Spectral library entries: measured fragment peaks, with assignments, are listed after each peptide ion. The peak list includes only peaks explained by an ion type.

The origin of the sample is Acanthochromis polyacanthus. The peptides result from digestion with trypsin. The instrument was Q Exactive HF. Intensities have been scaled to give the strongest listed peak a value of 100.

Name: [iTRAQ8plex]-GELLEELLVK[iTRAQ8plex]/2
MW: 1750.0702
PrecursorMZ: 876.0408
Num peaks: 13
305.208 58 whole tag
362.231 29 b1
451.316 100 y1
491.272 45 b2
550.380 37 y2
576.360 12 a3
604.357 47 b3
663.467 11 y3
717.444 11 b4
846.479 29 b5
975.516 47 b6
1088.600 41 b7
1201.682 30 b8
Chance of being right: 99%